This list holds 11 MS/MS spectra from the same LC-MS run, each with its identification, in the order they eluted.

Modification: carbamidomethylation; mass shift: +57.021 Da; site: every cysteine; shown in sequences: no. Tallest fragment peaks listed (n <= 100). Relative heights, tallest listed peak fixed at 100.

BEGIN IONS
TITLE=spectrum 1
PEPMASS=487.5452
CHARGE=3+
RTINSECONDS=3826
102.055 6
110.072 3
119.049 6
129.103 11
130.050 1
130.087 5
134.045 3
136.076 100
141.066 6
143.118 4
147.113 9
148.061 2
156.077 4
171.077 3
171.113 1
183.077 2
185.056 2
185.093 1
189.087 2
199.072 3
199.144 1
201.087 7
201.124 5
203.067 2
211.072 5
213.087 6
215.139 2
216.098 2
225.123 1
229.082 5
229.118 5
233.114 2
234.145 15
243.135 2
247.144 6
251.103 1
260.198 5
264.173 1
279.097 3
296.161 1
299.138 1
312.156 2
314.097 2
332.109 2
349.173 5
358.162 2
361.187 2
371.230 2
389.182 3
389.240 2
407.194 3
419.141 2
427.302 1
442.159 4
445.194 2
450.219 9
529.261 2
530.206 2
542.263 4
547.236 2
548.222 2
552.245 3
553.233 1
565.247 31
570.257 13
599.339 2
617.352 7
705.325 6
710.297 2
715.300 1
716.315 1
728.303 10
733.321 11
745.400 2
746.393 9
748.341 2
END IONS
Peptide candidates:
* KYDYYYN[+0.9840]TDSK, probability 99%
Mods: deamidation on N7; Precursor error: -0.4 ppm
Peaks accounted for:
129.10  y1-H2O
130.09  y1-NH3
136.08  imm Y
147.11  y1
185.06  internal-DS-H2O
203.07  internal-DS
234.15  y2
251.10  internal-YD-CO
264.17  a2
279.10  internal-YD
314.10  internal-N[+0.9840]TD-H2O
332.11  internal-N[+0.9840]TD
349.17  y3
358.16  b5-H2O²⁺
389.18  b3-H2O
407.19  b3
419.14  internal-N[+0.9840]TDS
442.16  internal-YDY
450.22  y4
542.26  a4
547.24  y5-H2O
548.22  y5-NH3
552.25  b4-H2O
553.23  b4-NH3
565.25  y5
570.26  b4
705.33  a5
710.30  y6-H2O
733.32  b5

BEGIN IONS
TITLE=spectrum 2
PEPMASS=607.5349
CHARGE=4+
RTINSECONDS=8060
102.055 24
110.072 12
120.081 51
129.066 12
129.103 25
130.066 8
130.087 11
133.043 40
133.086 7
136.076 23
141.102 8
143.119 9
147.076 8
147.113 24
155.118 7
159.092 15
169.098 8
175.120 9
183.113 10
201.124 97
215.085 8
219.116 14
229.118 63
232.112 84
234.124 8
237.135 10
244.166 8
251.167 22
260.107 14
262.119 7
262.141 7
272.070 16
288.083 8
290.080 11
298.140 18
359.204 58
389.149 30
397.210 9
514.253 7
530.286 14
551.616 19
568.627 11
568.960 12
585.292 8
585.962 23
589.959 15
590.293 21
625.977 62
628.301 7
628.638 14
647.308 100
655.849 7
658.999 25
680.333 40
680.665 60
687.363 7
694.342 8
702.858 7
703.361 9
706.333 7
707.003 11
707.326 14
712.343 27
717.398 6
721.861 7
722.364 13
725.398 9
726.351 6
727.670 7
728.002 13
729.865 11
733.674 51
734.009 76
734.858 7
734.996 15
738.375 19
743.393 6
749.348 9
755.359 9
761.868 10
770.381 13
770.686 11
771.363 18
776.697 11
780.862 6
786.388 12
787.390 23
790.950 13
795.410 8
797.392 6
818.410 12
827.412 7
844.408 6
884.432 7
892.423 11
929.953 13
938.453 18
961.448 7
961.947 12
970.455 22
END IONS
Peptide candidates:
* VECVGDDIAWM[+15.9949]RFDSEGRLR, probability 99%
Mods: oxidation on M11; Precursor error: -0.1 ppm
Peaks accounted for:
102.06  imm E
120.08  imm F
133.04  imm C(cam)
159.09  imm W
175.12  y1
201.12  a2
229.12  b2
251.17  y4²⁺
288.08  internal-GDD
359.20  y6²⁺
389.15  b3
551.62  y13³⁺
589.96  y14³⁺
590.29  y14³⁺ M+1
628.30  y15³⁺
628.64  y15³⁺ M+1
647.31  y16³⁺
680.33  y17³⁺
680.67  y17³⁺ M+1
702.86  y11-CH4SO²⁺
703.36  y11-CH4SO²⁺ M+1
717.40  y6
726.35  y11-NH3²⁺
733.67  y18³⁺
734.01  y18³⁺ M+1
734.86  y11²⁺
738.38  y12-CH4SO²⁺
761.87  y12-NH3²⁺
770.38  y12²⁺
776.70  y19³⁺
818.41  y13-NH3²⁺
884.43  y14²⁺
938.45  y16-CH4SO²⁺
961.45  y16-H2O²⁺
961.95  y16-NH3²⁺
970.46  y16²⁺

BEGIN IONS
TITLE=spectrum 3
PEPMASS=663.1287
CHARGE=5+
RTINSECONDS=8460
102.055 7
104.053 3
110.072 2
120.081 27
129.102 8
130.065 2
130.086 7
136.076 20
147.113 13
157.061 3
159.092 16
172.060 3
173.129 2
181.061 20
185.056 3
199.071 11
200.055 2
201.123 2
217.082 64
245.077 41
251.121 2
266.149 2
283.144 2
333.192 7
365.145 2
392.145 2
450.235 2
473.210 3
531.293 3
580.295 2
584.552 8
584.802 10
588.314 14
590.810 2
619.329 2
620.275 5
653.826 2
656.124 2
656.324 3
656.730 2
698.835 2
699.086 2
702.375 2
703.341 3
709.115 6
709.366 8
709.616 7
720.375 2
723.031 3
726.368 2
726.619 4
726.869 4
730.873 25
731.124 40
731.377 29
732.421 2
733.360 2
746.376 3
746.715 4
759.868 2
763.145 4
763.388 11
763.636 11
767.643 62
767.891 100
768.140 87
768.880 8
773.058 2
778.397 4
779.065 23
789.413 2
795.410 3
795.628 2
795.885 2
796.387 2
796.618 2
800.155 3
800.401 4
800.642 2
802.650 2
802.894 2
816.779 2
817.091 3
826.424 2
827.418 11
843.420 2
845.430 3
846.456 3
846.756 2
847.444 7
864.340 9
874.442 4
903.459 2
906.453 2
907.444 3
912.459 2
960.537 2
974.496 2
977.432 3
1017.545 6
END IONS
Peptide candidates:
* DEFSGRGDLPAFHAHRDRGIIFNN[+0.9840]GPTWK, probability 90%
Mods: deamidation on N24; Precursor error: +1.5 ppm
Peaks accounted for:
102.06  imm E
110.07  imm H
120.08  imm F
129.10  y1-H2O
130.09  y1-NH3
147.11  y1
159.09  imm W
217.08  a2
245.08  b2
266.15  y4²⁺
333.19  y2
392.15  b3
531.29  y4
588.31  y5
702.38  y12²⁺
703.34  y6
723.03  y18³⁺
746.72  y19³⁺
779.07  y20³⁺
864.34  b8
977.43  b9

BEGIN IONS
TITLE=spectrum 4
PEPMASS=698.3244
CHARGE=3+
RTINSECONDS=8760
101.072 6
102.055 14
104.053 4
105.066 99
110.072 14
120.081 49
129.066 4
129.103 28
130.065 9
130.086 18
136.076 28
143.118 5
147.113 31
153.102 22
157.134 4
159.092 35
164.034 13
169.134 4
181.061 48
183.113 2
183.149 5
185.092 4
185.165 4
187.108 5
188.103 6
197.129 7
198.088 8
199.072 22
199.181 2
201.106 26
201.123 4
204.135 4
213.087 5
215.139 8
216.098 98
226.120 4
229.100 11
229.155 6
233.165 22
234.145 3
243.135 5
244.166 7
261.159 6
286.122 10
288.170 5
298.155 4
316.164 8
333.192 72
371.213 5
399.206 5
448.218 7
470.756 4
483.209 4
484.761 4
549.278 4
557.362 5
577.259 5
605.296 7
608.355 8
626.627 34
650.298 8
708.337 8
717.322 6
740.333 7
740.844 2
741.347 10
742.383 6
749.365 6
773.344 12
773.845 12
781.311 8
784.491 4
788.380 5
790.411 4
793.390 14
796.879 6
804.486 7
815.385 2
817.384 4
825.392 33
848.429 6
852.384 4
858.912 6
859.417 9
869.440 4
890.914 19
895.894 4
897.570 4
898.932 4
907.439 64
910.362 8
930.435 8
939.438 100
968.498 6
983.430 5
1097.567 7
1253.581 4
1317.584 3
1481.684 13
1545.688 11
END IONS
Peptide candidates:
* SQPMGLWRQVEGM[+15.9949]EDWK, probability 99%
Mods: oxidation on M13; Precursor error: +0.4 ppm
Peaks accounted for:
101.07  imm Q
102.06  imm E
104.05  imm M
129.10  y1-H2O
130.09  y1-NH3
147.11  y1
159.09  imm W
188.10  a2
198.09  b2-H2O
199.07  b2-NH3
216.10  b2
286.12  internal-PMG
316.16  y2-NH3
333.19  y2
399.21  internal-PMGL
448.22  y3
577.26  y4
626.63  y15³⁺
708.34  y11-CH4SO²⁺
717.32  y6-CH4SO
740.33  y11²⁺
781.31  y6
793.39  y13-CH4SO²⁺
796.88  y12²⁺
825.39  y13²⁺
858.91  y14-CH4SO²⁺
859.42  y14-CH4SO²⁺ M+1
890.91  y14²⁺
907.44  y15-CH4SO²⁺
910.36  y7
930.44  y15-H2O²⁺
939.44  y15²⁺

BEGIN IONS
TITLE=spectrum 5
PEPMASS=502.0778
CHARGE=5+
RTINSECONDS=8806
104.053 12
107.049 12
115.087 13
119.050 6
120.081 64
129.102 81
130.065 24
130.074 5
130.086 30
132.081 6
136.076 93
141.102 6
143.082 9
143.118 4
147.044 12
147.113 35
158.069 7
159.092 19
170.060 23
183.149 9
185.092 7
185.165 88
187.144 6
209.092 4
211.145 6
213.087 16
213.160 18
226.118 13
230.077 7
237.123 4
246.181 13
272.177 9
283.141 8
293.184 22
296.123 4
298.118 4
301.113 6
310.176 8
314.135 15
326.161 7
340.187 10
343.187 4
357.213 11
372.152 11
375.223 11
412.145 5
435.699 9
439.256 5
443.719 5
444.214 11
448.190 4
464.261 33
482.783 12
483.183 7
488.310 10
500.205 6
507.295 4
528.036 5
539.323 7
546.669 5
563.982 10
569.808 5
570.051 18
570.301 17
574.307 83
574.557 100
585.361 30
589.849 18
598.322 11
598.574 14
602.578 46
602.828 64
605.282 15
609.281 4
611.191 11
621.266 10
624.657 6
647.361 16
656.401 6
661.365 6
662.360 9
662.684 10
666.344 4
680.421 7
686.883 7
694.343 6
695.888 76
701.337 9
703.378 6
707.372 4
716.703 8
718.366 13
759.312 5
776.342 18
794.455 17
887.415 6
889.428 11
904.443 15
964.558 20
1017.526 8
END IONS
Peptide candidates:
* VLWRFDGNKPDTLGLNTRLYK, probability 99%
Mods: none; Precursor error: +1.4 ppm
Peaks accounted for:
120.08  imm F
129.10  y1-H2O
130.09  y1-NH3
136.08  imm Y
147.11  y1
159.09  imm W
185.17  a2
213.16  b2
296.12  internal-PDT-H2O
310.18  y2
314.14  internal-PDT
464.26  y12³⁺
482.78  y8²⁺
539.32  y9²⁺
563.98  y15³⁺
589.85  y10²⁺
598.32  b10-H2O²⁺
605.28  internal-WRFD
647.36  y11²⁺
686.88  y12-H2O²⁺
695.89  y12²⁺
703.38  y18³⁺
794.46  y6
964.56  y8

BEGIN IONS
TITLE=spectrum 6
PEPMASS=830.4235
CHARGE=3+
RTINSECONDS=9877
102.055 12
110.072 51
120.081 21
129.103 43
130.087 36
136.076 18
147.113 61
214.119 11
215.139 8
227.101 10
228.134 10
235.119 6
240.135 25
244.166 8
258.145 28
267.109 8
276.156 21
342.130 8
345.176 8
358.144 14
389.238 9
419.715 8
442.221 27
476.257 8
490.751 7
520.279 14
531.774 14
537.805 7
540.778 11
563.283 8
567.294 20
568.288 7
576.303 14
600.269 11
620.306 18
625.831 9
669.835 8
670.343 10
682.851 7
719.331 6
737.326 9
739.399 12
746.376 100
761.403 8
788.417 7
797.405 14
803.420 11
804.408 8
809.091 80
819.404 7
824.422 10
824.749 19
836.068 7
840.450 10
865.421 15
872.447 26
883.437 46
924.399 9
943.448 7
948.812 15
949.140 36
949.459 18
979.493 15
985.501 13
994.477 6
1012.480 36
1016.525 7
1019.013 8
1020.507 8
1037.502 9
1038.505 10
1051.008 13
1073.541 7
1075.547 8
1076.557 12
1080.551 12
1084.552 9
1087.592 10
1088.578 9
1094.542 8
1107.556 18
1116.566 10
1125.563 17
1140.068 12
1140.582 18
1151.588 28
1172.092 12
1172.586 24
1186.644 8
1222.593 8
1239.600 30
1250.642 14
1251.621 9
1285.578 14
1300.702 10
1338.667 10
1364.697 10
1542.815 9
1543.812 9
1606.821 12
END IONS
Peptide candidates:
* GSLSAM[+15.9949]RFLTAVNLEHPEMLEK, probability 99%
Mods: oxidation on M6; Precursor error: +1.3 ppm
Peaks accounted for:
102.06  imm E
110.07  imm H
120.08  imm F
129.10  y1-H2O
130.09  y1-NH3
147.11  y1
214.12  internal-VN
215.14  internal-LT
227.10  internal-PE
228.13  internal-NL
235.12  internal-HP
240.14  b3-H2O
258.15  b3
267.11  internal-EH
276.16  y2
345.18  b4
358.14  internal-PEM
389.24  y3
442.22  y7²⁺
520.28  y4
531.77  b10-H2O²⁺
540.78  b10²⁺
563.28  y9²⁺
567.29  b11-H2O²⁺
576.30  b11²⁺
600.27  internal-PEMLE
620.31  y10²⁺
625.83  b12²⁺
669.84  y11²⁺
682.85  b13²⁺
739.40  b14²⁺
746.38  y6
803.42  y14-H2O²⁺
809.09  p-CH4SO³⁺
824.42  p-H2O³⁺
824.75  p-NH3³⁺
865.42  y7-H2O
872.45  b16²⁺
883.44  y7
979.49  b9
985.50  b18²⁺
994.48  y8-H2O
1012.48  y8
1051.01  b19²⁺
1080.55  b10
1087.59  b11-CH4SO
1107.56  b20²⁺
1116.57  y19²⁺
1125.56  y9
1151.59  b11
1172.09  b21²⁺
1172.59  b21²⁺ M+1
1222.59  y10-NH3
1239.60  y10
1250.64  b12
1300.70  b13-CH4SO
1338.67  y11
1364.70  b13
1606.82  b15

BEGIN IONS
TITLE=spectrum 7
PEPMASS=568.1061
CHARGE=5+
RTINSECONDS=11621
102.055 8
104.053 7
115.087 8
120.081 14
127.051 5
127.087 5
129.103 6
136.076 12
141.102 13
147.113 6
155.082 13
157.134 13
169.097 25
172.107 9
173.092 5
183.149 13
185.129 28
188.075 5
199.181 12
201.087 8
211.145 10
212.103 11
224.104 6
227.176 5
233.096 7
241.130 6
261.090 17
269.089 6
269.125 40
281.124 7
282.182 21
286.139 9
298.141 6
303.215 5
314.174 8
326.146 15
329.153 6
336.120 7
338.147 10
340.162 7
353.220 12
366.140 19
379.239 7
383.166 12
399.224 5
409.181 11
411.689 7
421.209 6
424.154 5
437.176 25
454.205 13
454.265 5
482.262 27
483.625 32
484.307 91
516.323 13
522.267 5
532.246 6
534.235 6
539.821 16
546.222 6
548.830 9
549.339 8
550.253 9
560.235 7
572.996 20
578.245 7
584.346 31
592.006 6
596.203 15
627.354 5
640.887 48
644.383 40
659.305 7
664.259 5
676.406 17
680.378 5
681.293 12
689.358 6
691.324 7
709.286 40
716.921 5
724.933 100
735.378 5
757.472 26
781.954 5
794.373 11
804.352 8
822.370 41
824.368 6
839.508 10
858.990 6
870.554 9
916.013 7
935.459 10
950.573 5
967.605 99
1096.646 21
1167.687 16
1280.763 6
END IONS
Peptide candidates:
* MEYDGILIAGGPGNPALAEPLIQNVRK, probability 99%
Mods: none; Precursor error: -0.4 ppm
Peaks accounted for:
102.06  imm E
104.05  imm M
127.09  internal-GP-CO
129.10  y1-H2O
136.08  imm Y
141.10  internal-PA-CO
147.11  y1
155.08  internal-GP
157.13  internal-IA-CO
169.10  internal-PA
173.09  internal-AE-CO
183.15  internal-PL-CO
185.13  internal-IA
199.18  internal-IL-CO
201.09  internal-AE
211.15  internal-PL
212.10  internal-NP
227.18  internal-IL
233.10  a2
261.09  b2
269.13  internal-PGN
282.18  internal-PAL
286.14  internal-DGI
298.14  internal-AEP
303.22  y2
326.15  internal-GPGN
336.12  internal-YDG
340.16  internal-GNPA
353.22  internal-PALA
379.24  y6²⁺
399.22  internal-DGIL
424.15  b3
482.26  internal-PALAE
483.63  y13³⁺
484.31  y8²⁺
516.32  y4
539.82  y9-H2O²⁺
548.83  y9²⁺
573.00  y16³⁺
584.35  y10²⁺
592.01  y17³⁺
596.20  b5
627.35  y5-NH3
640.89  y11²⁺
644.38  y5
676.41  y12²⁺
681.29  a6
709.29  b6
724.93  y13²⁺
757.47  y6
781.95  y14²⁺
794.37  a7
804.35  b7-H2O
822.37  b7
858.99  y16²⁺
870.55  y7
916.01  y18²⁺
935.46  b8
950.57  y8-NH3
967.61  y8
1096.65  y9
1167.69  y10
1280.76  y11

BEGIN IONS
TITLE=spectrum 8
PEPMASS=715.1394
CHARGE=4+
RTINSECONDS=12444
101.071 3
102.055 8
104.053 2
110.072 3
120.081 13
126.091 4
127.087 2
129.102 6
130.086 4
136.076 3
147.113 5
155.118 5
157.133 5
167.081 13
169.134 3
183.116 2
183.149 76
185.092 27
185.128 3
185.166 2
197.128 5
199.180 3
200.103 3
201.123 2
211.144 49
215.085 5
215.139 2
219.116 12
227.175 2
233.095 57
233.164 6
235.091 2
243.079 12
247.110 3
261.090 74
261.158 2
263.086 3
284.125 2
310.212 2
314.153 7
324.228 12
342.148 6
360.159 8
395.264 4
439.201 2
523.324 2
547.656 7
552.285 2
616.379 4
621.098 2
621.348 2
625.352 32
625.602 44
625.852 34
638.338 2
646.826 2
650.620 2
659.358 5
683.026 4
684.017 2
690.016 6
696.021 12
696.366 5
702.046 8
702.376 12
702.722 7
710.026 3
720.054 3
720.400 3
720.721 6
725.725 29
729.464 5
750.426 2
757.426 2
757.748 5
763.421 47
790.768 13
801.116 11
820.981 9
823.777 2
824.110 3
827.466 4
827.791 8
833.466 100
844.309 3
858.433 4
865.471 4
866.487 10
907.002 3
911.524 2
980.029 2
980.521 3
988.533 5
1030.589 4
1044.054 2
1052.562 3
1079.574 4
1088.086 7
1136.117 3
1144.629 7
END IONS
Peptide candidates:
* EMVPIIAQYGDVLVRNLRREAETGK, probability 90%
Mods: none; Precursor error: +0.2 ppm
Peaks accounted for:
101.07  imm Q
102.06  a1
104.05  imm M
129.10  y1-H2O
130.09  y1-NH3
136.08  imm Y
147.11  y1
157.13  internal-IA-CO
169.13  internal-VP-CO
183.15  internal-PI-CO
185.13  internal-IA
197.13  internal-VP
199.18  internal-II-CO
200.10  internal-AQ
211.14  internal-PI
227.18  internal-II
233.10  a2
243.08  b2-H2O
261.09  b2
310.21  internal-VPI
324.23  internal-PII
342.15  b3-H2O
360.16  b3
395.26  internal-PIIA
439.20  b4-H2O
523.32  internal-PIIAQ
547.66  y14³⁺
552.29  b5-H2O
625.35  y22⁴⁺
625.60  y22⁴⁺ M+1
625.85  y22⁴⁺ M+2
659.36  y17³⁺
702.05  y18³⁺
702.38  y18³⁺ M+1
725.73  y19³⁺
763.42  y20³⁺
801.12  y21³⁺
820.98  y14²⁺
833.47  y22³⁺
866.49  y23³⁺
907.00  y16²⁺
980.03  y17-NH3²⁺
988.53  y17²⁺
1044.05  y18-NH3²⁺
1052.56  y18²⁺
1079.57  y19-NH3²⁺
1088.09  y19²⁺
1136.12  y20-NH3²⁺
1144.63  y20²⁺

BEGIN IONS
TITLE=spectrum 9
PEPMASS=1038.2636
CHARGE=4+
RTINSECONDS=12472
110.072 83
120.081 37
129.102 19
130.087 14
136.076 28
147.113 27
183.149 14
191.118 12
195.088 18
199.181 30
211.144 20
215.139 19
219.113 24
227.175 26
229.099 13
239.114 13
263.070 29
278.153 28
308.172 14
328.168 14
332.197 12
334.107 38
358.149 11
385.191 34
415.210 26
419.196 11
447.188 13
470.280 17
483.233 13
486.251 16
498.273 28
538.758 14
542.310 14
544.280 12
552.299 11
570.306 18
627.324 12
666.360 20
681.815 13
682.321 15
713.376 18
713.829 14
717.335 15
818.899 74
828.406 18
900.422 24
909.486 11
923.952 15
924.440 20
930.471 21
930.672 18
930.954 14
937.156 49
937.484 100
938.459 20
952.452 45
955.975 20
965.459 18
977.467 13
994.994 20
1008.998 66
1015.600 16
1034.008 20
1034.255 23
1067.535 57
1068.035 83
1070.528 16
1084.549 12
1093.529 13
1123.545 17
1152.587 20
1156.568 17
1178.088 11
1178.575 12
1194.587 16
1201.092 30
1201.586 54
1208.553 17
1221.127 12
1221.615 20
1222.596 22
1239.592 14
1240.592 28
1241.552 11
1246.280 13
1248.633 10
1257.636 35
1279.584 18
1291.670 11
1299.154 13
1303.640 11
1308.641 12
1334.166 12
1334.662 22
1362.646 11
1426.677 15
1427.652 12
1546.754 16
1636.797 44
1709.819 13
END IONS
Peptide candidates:
* AFITHGGTN[+0.9840]GIYEAIYHGIPMVGIPLFADQHDNIAHMK, probability 99%
Mods: deamidation on N9; Precursor error: +0.3 ppm
Peaks accounted for:
110.07  imm H
120.08  imm F
129.10  y1-H2O
130.09  y1-NH3
136.08  imm Y
147.11  y1
183.15  internal-IP-CO
191.12  a2
195.09  internal-HG
211.14  internal-IP
215.14  internal-IT
219.11  b2
229.10  internal-PM
239.11  internal-TH
278.15  y2
308.17  internal-HGI
328.17  internal-PMV
332.20  b3
358.15  internal-YHG
385.19  internal-PMVG
415.21  y3
483.23  y8²⁺
486.25  y4
498.27  internal-PMVGI
538.76  y9-NH3²⁺
542.31  a5
544.28  internal-PLFAD
552.30  b5-H2O
570.31  b5
627.32  b6
681.82  b13²⁺
682.32  b13²⁺ M+1
713.38  y6
713.83  y12²⁺
717.34  b14²⁺
818.90  y14²⁺
828.41  y7
900.42  b9
923.95  b17²⁺
952.45  b18²⁺
965.46  y8
1009.00  b19²⁺
1034.01  p-NH3⁴⁺
1034.26  p-NH3⁴⁺ M+1
1067.54  y19²⁺
1068.04  y19²⁺ M+1
1070.53  b11
1093.53  y9
1152.59  y21²⁺
1201.09  b23²⁺
1201.59  b23²⁺ M+1
1208.55  y10
1221.13  y22²⁺
1248.63  b24-H2O²⁺
1257.64  b24²⁺
1279.58  y11
1362.65  b13
1426.68  y12
1546.75  b15
1636.80  y14
1709.82  b16

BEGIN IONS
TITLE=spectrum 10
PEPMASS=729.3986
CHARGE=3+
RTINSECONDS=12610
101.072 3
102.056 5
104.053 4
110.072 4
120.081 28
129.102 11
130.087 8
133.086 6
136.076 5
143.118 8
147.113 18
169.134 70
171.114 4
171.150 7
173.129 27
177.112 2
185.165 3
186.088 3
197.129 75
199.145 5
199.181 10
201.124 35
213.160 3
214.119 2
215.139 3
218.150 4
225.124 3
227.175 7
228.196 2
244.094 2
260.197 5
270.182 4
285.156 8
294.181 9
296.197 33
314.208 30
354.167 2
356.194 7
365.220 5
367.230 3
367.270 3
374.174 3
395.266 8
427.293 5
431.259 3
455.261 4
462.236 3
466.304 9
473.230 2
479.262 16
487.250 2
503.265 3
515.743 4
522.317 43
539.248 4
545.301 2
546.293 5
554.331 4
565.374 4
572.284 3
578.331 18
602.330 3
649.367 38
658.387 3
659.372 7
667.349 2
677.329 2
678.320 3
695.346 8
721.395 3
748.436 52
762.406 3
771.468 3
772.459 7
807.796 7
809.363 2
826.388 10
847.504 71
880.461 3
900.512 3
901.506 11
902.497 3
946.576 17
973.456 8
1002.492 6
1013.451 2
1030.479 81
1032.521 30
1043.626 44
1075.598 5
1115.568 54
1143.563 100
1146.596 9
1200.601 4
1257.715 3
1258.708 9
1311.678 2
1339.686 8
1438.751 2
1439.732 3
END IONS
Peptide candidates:
* [-17.0265]-QIENARMFGIPVVVAVNAFK, probability 99%
Mods: cyclisation to pyroglutamate on the N-terminus; Precursor error: +1.0 ppm
Peaks accounted for:
101.07  imm Q
102.06  imm E
104.05  imm M
120.08  imm F
129.10  y1-H2O
130.09  y1-NH3
143.12  internal-GI-CO
147.11  y1
171.11  internal-GI
171.15  internal-VV-CO
186.09  internal-NA
197.13  a2
199.15  internal-VV
214.12  internal-VN
225.12  b2
244.09  internal-EN
270.18  internal-VVA
285.16  internal-AVN
294.18  y2
296.20  internal-PVV
354.17  b3
356.19  internal-AVNA
365.22  y3
395.27  internal-PVVV
462.24  y4-NH3
466.30  internal-PVVVA
473.23  internal-NARM
479.26  y4
515.74  b9²⁺
522.32  y10²⁺
539.25  b5
565.37  internal-PVVVAV
572.28  b10²⁺
578.33  y5
649.37  y6
667.35  a6
678.32  b6-NH3
695.35  b6
748.44  y7
809.36  b7-NH3
826.39  b7
847.50  y8
946.58  y9
973.46  b8
1013.45  b9-NH3
1030.48  b9
1043.63  y10
1115.57  a10
1143.56  b10
1339.69  b12
1438.75  b13

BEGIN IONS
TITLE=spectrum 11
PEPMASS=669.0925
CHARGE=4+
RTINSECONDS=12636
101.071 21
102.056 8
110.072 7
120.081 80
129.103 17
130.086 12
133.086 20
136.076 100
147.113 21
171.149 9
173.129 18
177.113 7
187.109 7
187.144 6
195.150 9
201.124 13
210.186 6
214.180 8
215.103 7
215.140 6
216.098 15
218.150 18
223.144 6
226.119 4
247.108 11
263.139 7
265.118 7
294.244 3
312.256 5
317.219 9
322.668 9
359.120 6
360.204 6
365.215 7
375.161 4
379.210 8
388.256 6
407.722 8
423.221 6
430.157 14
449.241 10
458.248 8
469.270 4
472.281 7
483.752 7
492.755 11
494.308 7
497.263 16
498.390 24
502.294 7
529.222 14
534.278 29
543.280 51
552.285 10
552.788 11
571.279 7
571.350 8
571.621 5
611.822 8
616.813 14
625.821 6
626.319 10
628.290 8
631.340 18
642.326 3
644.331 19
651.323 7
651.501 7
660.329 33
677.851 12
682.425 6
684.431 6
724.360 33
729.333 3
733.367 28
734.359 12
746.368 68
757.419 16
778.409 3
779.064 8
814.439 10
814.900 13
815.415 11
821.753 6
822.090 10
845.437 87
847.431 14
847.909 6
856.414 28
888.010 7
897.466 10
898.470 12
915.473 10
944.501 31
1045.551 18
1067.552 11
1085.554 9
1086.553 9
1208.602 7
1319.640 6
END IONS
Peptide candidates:
* PIHHFLGISTFSQYTVVDENAVAK, probability 90%
Mods: none; Precursor error: -7.1 ppm
Peaks accounted for:
101.07  imm Q
102.06  imm E
110.07  imm H
120.08  imm F
129.10  y1-H2O
130.09  y1-NH3
136.08  imm Y
147.11  y1
187.11  internal-VD-CO
201.12  y2-NH3
215.10  internal-VD
216.10  internal-SQ
218.15  y2
247.11  internal-YT-H2O
265.12  internal-YT
317.22  y3
359.12  internal-DEN
388.26  y4
423.22  y8²⁺
430.16  internal-DENA
449.24  internal-ISTF
502.29  y5
631.34  y6
660.33  y12-NH3²⁺
729.33  y7-NH3
746.37  y7
821.75  y22³⁺
822.09  y22³⁺ M+1
845.44  y8
944.50  y9
1045.55  y10
1086.55  b19²⁺
1208.60  y11
1319.64  y12-NH3

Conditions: Sample origin: Homo sapiens. Conditions of this sample: method: Q Exactive, LC-MS/MS. Protein cleavage by trypsin. Frag. method: HCD.